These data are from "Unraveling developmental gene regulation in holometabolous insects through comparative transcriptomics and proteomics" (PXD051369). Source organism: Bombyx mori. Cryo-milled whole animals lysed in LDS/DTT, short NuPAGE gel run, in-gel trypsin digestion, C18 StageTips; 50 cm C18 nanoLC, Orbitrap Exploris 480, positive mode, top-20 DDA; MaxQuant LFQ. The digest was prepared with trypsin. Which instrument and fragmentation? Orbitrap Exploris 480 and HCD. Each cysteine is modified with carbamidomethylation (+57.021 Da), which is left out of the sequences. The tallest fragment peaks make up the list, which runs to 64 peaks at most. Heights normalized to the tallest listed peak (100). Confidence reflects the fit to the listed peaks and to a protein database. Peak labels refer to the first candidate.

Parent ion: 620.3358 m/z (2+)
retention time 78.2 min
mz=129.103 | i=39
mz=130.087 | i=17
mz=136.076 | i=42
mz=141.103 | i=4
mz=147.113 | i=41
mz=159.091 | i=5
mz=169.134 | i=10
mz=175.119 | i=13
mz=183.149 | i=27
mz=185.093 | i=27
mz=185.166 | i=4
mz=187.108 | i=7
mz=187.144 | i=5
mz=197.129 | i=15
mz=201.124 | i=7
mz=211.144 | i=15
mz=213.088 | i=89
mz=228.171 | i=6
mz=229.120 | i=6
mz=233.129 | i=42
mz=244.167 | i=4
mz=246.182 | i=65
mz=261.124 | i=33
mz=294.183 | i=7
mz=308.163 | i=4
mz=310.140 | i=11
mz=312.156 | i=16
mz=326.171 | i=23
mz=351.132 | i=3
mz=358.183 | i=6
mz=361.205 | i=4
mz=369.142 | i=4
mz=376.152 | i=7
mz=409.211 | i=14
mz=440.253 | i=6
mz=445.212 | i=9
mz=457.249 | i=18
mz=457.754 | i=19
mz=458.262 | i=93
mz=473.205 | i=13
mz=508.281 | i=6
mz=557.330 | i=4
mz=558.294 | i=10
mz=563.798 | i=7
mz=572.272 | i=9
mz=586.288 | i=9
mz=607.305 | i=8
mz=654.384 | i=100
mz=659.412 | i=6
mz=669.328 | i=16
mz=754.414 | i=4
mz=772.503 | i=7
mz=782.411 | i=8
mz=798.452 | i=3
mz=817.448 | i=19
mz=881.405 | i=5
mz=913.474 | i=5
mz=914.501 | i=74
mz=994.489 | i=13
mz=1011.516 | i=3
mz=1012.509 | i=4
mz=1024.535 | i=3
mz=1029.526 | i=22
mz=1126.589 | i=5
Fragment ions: {"147.11": "y_1 +K", "246.18": "y_2 +V", "361.21": "y_3 +D", "458.26": "y_4 +P", "557.33": "y_5 +V", "654.38": "y_6 +P", "817.45": "y_7 +Y", "914.50": "y_8 +P", "457.75": "y_8²⁺", "1029.53": "y_9 +D", "1126.59": "y_10 +P", "563.80": "y_10²⁺", "211.14": "b_2 +LP", "326.17": "b_3 +D", "586.29": "b_5 +PY", "782.41": "b_7 +PV", "994.49": "b_9 +PD", "129.10": "y_1-H2O", "130.09": "y_1-NH3", "228.17": "y_2-H2O", "440.25": "y_4-H2O", "1011.52": "y_9-H2O", "1012.51": "y_9-NH3", "308.16": "b_3-H2O", "183.15": "a_2", "558.29": "a_5", "754.41": "a_7", "169.13": "PV-CO internal", "185.09": "PD-CO internal", "197.13": "PV internal", "213.09": "PD internal", "233.13": "PY-CO internal", "261.12": "PY internal", "294.18": "PVP internal", "310.14": "PDP internal", "312.16": "VPD internal", "376.15": "DPY internal", "409.21": "PVPD internal", "457.25": "PYPV internal", "473.21": "PDPY internal", "508.28": "PVPDV internal", "669.33": "PDPYPV internal", "136.08": "imm(Y)"}
Putative peptide: LPDPYPVPDVK [99%]
Monoisotopic mass: 1238.6547 Da
Precursor mass error: +1.9 ppm
Explained intensity: 89%
Cleavages seen: 10 of 10
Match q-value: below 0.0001
Protein's organism: Bombyx mori
Measured neutral mass: 1238.657 Da
Order taken from the database: none